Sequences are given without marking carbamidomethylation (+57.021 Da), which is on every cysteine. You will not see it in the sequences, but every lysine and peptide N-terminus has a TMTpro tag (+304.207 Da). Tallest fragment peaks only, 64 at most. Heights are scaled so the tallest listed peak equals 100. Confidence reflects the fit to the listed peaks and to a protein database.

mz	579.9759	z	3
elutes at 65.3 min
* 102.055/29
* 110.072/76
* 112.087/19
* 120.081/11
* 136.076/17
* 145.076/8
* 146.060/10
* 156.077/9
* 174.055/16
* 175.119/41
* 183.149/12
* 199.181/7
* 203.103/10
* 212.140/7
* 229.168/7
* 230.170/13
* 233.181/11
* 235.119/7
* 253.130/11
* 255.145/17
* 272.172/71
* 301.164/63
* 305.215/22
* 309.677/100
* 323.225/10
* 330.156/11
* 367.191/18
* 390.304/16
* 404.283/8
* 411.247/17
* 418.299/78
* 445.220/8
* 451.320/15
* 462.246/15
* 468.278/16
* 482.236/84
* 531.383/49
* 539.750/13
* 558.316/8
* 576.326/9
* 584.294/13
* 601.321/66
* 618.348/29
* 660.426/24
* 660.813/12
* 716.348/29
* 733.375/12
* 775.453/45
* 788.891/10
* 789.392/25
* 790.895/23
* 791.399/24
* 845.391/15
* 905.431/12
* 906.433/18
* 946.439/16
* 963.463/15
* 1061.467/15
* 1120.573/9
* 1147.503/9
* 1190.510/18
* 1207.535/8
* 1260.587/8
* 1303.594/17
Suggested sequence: LIEDTEDW[+3.9949]RPR, very likely
Formula: C69[13C]7H121N19[15N]2O25
Calculated mass: 1736.9018 Da
Precursor mass error: +2.3 ppm
Matched intensity: 67%
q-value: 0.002
Protein: PDZ and LIM domain protein 5 (PDLIM5, Q96HC4)
Position in protein: 264-274
Organism: Homo sapiens
Precursor neutral mass: 1736.906 Da
Order not shown by the fragments: T5-E6, W8-R9
Marked peaks: E immonium 102.055, R-NH3 immonium 112.087, y1 175.119, y2-NH3 255.145, y2 272.172, y4-NH3++ 301.164, intact tag 305.215, y4++ 309.677, y5++ 367.191, a1 390.304, y3-NH3 411.247, b1 418.299, y7++ 482.236, b2 531.383, y8++ 539.750, y4-NH3 601.321, y4 618.348, b3 660.426, y10++ 660.813, y5-NH3 716.348, y5 733.375, b4 775.453, y6-NH3 845.391, y7-NH3 946.439, y7 963.463, y8-NH3 1061.467, b7 1120.573, y9-NH3 1190.510, y9 1207.535, y10-NH3 1303.594

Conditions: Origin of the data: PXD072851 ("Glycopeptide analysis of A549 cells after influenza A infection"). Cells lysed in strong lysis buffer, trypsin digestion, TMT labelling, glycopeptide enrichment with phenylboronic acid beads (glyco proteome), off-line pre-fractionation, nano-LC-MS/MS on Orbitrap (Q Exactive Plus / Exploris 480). The sample: organism: Homo sapiens; influenza A virus; strain: A549; material: cells; fraction: F13. Proteins were digested with trypsin. Ion dissociation was performed by HCD.